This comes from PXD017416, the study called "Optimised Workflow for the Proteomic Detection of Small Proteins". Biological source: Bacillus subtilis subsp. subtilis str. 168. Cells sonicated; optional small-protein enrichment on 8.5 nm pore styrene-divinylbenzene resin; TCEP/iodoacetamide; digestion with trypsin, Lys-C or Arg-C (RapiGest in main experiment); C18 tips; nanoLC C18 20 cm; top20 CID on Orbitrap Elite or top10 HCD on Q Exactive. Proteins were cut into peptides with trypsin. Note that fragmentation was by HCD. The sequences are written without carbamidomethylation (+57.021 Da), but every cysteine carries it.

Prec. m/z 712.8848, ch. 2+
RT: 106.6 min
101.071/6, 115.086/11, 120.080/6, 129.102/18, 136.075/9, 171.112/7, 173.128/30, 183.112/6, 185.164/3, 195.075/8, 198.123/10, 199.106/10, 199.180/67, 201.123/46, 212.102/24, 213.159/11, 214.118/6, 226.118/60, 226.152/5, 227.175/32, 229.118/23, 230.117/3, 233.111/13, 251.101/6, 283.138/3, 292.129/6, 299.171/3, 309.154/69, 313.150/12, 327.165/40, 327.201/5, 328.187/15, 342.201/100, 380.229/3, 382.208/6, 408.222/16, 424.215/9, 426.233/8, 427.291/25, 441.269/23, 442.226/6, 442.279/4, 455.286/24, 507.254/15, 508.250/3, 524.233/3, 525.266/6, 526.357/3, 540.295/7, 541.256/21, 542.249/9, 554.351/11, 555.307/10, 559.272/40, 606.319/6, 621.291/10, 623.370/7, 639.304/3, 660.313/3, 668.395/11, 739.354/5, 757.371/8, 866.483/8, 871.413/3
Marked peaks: {"233.111": "y2", "559.272": "y5", "660.313": "y6", "757.371": "y7", "871.413": "y8", "227.175": "b2", "342.201": "b3", "455.286": "b4", "554.351": "b5", "668.395": "b6", "866.483": "b8", "541.256": "y5-H2O", "542.249": "y5-NH3", "739.354": "y7-H2O", "199.180": "a2", "427.291": "a4", "526.357": "a5", "309.154": "internal TPQ-H2O", "313.150": "internal NPT", "327.165": "internal TPQ", "327.201": "internal IVN", "328.187": "internal DIV", "424.215": "internal PTPQ", "426.233": "internal PQTV", "441.269": "internal IDIV", "442.226": "internal DIVN", "525.266": "internal PTPQT", "101.071": "immonium Q"}
Possible sequences: {"LIDIVNPTPQTVD": "very strong, 99%"}
Modifications: none
Intensity explained: 59%
Protein match: Small ribosomal subunit protein uS10 (rpsJ, P21471)
Protein's organism: Bacillus subtilis
Observed mass: 1423.755 Da
Cleavage: one end was not made by the enzyme
Order not fixed by the main ion series: P9-T11, V12-D13